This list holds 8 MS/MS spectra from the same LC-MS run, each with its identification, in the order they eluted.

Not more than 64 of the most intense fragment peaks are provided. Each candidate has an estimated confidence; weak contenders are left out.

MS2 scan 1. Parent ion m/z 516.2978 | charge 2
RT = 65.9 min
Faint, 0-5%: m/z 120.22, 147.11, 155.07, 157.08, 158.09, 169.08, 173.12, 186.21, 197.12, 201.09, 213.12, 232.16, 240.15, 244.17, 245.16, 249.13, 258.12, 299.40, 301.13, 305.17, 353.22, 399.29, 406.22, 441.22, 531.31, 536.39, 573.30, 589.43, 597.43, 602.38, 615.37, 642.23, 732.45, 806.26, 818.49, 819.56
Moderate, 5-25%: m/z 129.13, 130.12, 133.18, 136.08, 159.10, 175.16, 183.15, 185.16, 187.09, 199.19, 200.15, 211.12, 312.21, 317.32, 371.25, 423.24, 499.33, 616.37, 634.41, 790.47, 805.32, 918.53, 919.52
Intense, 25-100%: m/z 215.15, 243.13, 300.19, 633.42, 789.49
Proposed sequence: LEGVPLTFR
Estimated confidence: high
Elemental formula: C48H78N12O13; Monoisotopic mass: 1030.5811 Da; Bond coverage: 7 of 8; Observed mass: 1030.581 Da
Interpreted peaks:
mz,ion
120.22,immonium F
175.16,y1
215.15,a2
243.13,b2
300.19,b3
305.17,y2-NH3
371.25,a4
399.29,b4
406.22,y3-NH3
423.24,y3
536.39,y4
615.37,y5-H2O
616.37,y5-NH3
633.42,y5
634.41,y5 13C
732.45,y6
789.49,y7
790.47,y7 13C
918.53,y8
919.52,y8 13C

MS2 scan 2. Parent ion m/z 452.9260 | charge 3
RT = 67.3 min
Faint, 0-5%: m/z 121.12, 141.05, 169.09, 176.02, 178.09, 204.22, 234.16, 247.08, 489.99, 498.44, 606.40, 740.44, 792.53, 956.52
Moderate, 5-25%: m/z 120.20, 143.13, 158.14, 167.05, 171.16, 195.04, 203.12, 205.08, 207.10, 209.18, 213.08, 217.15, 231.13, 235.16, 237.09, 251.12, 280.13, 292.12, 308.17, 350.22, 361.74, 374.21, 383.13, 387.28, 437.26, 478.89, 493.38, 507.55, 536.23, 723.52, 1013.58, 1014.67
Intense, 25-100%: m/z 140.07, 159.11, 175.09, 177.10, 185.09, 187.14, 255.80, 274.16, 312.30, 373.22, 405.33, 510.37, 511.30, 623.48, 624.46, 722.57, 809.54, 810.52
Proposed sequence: ETLGFSVLHVVR
Estimated confidence: high
Elemental formula: C62H101N17O17; Monoisotopic mass: 1355.7561 Da; Bond coverage: 10 of 11; Observed mass: 1355.756 Da
Interpreted peaks:
mz,ion
120.20,immonium F
158.14,y1-NH3
175.09,y1
187.14,y3++
203.12,a2
213.08,b2-H2O
231.13,b2
255.80,y4++
274.16,y2
312.30,y5++
361.74,y6++
373.22,y3
374.21,y3 13C
383.13,b4-H2O
405.33,y7++
478.89,y8++
498.44,y9-H2O++
507.55,y9++
510.37,y4
511.30,y4 13C
606.40,y5-NH3
623.48,y5
624.46,y5 13C
722.57,y6
723.52,y6 13C
792.53,y7-NH3
809.54,y7
810.52,y7 13C
956.52,y8
1013.58,y9

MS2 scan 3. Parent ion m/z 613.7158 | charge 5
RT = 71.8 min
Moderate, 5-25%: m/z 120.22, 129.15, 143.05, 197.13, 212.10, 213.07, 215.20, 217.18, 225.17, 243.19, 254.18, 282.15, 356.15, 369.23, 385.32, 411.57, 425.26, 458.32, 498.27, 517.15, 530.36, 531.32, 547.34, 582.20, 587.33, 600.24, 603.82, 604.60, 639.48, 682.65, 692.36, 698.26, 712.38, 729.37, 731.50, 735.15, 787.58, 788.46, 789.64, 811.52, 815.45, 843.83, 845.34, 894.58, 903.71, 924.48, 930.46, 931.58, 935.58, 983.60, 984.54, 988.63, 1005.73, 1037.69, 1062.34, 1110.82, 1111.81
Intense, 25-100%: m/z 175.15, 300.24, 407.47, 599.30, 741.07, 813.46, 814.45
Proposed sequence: FPNPNDRDHLATLSFRPLQFVTEGHR
Estimated confidence: fairly high
Elemental formula: C137H206N42O39; Monoisotopic mass: 3063.5427 Da; Bond coverage: 10 of 25; Observed mass: 3063.543 Da
Interpreted peaks:
mz,ion
175.15,y1
217.18,a2
300.24,y5++
369.23,y3
498.27,y4
547.34,b9++
582.20,y5-NH3
599.30,y5
600.24,y5 13C
603.82,b10++
639.48,b11++
698.26,y6 or b18+++
741.07,b19+++
787.58,y13++
813.46,a7
843.83,y14++
845.34,y7
894.58,y15++
930.46,y16++
1037.69,b18-H2O++
1110.82,b19++

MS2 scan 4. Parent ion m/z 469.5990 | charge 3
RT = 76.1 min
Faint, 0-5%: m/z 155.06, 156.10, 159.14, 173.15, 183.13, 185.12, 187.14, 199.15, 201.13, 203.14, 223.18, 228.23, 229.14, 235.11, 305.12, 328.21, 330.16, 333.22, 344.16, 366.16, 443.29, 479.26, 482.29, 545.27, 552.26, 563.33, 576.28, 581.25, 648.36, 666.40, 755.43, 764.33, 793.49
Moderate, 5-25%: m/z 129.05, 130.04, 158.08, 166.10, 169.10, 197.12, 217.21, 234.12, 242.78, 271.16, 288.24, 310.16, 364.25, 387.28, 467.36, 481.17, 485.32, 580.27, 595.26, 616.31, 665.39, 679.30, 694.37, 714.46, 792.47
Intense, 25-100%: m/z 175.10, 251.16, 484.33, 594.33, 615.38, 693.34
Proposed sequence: IHLDDVVMPVLR
Estimated confidence: high
Elemental formula: C63H107N17O17S; Monoisotopic mass: 1405.7752 Da; Bond coverage: 10 of 11; Observed mass: 1405.775 Da
Interpreted peaks:
mz,ion
158.08,y1-NH3
175.10,y1
223.18,a2
242.78,y4++
251.16,b2
271.16,y2-NH3
288.24,y2
364.25,b3
387.28,y3
467.36,y4-NH3
479.26,b4
484.33,y4
485.32,y4 13C
576.28,b5-H2O
594.33,b5
595.26,b5 13C
615.38,y5
616.31,y5 13C
693.34,b6
694.37,b6 13C
714.46,y6
792.47,b7
793.49,b7 13C

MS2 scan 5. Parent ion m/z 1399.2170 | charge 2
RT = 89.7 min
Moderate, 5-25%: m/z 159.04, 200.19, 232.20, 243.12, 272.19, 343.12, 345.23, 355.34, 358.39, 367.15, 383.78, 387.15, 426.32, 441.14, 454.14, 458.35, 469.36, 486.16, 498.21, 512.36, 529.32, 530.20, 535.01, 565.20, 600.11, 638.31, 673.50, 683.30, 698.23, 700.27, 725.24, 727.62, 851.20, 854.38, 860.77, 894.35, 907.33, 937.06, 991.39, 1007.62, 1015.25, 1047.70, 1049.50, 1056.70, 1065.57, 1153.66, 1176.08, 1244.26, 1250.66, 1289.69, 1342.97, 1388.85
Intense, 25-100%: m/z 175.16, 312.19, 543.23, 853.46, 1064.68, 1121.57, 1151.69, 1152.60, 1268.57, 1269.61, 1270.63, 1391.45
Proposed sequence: LTGDVAPDVWEVAGHVSPNPGGVGPLTR
Estimated confidence: fairly high
Elemental formula: C124H193N35O39; Monoisotopic mass: 2796.4195 Da; Bond coverage: 11 of 27; Observed mass: 2796.419 Da
Interpreted peaks:
mz,ion
159.04,immonium W
175.16,y1
272.19,b3
387.15,b4
458.35,a5
486.16,b5 or y4
529.32,a6
543.23,y5
853.46,y9
1015.25,y20++
1064.68,y11
1065.57,y11 13C
1121.57,y22++
1151.69,y12
1152.60,y12 13C
1250.66,y13
1342.97,y27++

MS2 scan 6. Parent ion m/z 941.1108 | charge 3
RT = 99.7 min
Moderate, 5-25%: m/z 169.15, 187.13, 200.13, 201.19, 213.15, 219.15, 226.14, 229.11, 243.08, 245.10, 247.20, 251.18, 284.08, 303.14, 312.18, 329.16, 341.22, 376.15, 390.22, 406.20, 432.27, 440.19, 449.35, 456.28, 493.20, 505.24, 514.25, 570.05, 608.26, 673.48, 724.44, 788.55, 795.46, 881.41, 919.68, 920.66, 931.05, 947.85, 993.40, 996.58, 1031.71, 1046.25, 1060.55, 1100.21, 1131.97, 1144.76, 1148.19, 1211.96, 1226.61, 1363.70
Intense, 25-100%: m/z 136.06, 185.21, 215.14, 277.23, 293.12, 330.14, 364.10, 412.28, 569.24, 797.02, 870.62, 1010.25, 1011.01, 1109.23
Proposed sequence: LTDFMVEFVFPAEAEYHAYREEK
Estimated confidence: fairly high
Elemental formula: C131H185N29O39S; Monoisotopic mass: 2820.3105 Da; Bond coverage: 8 of 22; Observed mass: 2820.311 Da
Interpreted peaks:
mz,ion
136.06,immonium Y
187.13,a2
215.14,b2
312.18,b3-H2O
330.14,b3
608.26,b5
724.44,y5
795.46,y6
797.02,y13++
870.62,y14++
993.40,y16++

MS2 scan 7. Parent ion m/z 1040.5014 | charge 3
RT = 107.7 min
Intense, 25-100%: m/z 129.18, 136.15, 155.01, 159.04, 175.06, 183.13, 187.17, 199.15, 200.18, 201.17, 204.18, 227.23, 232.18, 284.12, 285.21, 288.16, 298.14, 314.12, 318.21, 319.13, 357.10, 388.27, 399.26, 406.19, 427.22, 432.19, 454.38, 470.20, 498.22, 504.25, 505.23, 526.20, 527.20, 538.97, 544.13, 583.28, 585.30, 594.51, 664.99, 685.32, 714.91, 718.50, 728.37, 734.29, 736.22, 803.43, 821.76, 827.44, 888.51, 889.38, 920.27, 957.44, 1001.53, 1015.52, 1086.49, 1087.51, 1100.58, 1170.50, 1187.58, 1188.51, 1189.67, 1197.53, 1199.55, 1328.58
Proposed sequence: LIAEPWDVGEGGYQVGNFPGLWTEWNGK
Estimated confidence: fairly high
Elemental formula: C146H203N35O42; Monoisotopic mass: 3118.4825 Da; Bond coverage: 10 of 27; Observed mass: 3118.482 Da
Interpreted peaks:
mz,ion
136.15,immonium Y
159.04,immonium W
199.15,a2
204.18,y2
227.23,b2
298.14,b3
318.21,y3
427.22,b4
504.25,y4
734.29,y6
920.27,y7
1015.52,b19++
1100.58,b21++
1187.58,y10

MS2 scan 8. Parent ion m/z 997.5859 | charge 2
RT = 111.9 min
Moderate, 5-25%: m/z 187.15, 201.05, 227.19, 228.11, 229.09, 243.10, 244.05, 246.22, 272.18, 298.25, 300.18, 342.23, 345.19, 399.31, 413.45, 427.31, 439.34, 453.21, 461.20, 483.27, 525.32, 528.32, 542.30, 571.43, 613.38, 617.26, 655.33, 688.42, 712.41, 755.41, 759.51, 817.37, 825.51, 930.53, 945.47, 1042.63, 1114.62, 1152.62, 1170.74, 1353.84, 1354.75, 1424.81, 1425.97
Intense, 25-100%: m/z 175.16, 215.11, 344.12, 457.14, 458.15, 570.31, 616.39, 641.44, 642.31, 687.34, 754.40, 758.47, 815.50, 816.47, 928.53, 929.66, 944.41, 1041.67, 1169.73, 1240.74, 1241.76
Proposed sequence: DVELLALAQLIGAAGTLVAR
Estimated confidence: high
Elemental formula: C89H156N24O27; Monoisotopic mass: 1993.1572 Da; Bond coverage: 16 of 19; Observed mass: 1993.157 Da
Interpreted peaks:
mz,ion
175.16,y1
187.15,a2
215.11,b2
228.11,y2-H2O
229.09,y2-NH3
246.22,y2
344.12,b3
345.19,y3
457.14,b4
542.30,a5 or y5-NH3
570.31,b5
571.43,b5 13C
613.38,a6
616.39,y6
641.44,b6
642.31,b6 13C
687.34,y7
688.42,y7 13C
754.40,b7
755.41,b7 13C
758.47,y8
815.50,y9
816.47,y9 13C
825.51,b8
928.53,y10
929.66,y10 13C
1041.67,y11
1042.63,y11 13C
1169.73,y12
1170.74,y12 13C
1240.74,y13
1353.84,y14
1354.75,y14 13C
1424.81,y15
1425.97,y15 13C

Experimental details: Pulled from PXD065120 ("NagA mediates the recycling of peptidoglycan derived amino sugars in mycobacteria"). Sample origin: Mycolicibacterium smegmatis. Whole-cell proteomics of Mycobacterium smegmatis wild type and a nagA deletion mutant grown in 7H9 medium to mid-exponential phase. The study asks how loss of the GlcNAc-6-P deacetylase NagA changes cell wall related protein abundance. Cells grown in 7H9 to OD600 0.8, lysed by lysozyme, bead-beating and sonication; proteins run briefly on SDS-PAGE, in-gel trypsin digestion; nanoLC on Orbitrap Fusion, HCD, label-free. Sample details: material: whole cells; medium: Middlebrook 7H9; time: mid-exponential phase (OD600 0.8); genotype: nagA deletion mutant. Proteins were subjected to digestion with trypsin. The data come from Orbitrap Fusion. Fragment tolerance: 0.5 m/z.